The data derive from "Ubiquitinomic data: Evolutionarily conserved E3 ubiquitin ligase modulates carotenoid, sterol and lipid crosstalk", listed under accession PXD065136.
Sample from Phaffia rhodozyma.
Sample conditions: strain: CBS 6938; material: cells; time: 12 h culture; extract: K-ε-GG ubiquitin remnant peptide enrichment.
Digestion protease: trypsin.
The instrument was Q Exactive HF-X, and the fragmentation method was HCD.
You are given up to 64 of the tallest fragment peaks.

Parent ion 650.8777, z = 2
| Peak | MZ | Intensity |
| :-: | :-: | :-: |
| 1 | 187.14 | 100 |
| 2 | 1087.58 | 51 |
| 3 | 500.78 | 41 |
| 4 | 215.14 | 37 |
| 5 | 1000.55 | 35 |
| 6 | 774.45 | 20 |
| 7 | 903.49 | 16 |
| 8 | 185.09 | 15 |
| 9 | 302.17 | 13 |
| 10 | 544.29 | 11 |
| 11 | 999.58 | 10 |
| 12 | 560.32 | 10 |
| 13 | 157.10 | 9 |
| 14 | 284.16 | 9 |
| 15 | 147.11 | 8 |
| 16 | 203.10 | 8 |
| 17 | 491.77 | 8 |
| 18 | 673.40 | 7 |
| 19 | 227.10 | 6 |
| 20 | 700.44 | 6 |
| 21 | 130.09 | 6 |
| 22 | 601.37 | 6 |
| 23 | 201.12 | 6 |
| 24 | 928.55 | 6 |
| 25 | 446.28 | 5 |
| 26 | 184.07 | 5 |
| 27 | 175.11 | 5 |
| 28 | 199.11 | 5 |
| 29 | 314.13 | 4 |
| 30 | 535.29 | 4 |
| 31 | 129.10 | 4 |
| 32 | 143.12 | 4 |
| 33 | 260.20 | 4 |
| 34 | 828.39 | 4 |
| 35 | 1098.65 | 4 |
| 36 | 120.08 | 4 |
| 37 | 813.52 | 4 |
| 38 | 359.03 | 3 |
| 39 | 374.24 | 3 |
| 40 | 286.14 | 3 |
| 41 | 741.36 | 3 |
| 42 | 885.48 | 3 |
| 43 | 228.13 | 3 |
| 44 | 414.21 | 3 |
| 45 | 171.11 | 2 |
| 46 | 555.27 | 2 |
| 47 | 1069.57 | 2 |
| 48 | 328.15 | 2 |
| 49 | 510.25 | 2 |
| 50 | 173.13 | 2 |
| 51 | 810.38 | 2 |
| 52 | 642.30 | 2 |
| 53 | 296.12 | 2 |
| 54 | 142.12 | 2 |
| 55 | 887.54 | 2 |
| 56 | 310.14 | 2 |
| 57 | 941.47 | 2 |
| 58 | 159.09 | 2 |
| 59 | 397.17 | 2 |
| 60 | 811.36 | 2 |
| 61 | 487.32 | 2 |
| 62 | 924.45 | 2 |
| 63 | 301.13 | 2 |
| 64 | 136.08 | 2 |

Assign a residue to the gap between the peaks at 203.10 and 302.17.
Observed 99.07, residue mass 99.07, matched to valine (V).

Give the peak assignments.
y1 +K 147.11 | y2 +I 260.20 | y3 +N 374.24 | y4 +L 487.32 | y5 +N 601.37 | y6 +V 700.44 | y7 +L 813.52 | y8 +D 928.55 | y9 +A 999.58 | y10 +V 1098.65 | b2 +TT 203.10 | b3 +V 302.17 | y1-H2O 129.10 | y1-NH3 130.09 | b2-H2O 185.09 | b3-H2O 284.16 | a2 175.11

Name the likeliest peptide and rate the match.
#1 TTVADLVNLNIK 0.99
Likely also present: TISPETLNWLK, charge 2, m/z 651.36; its peaks: b2 215.14 | y3 446.28 | y4 560.32 | y5 673.40 | y6 774.45 | y7 903.49 | y8 1000.55 | y9 1087.58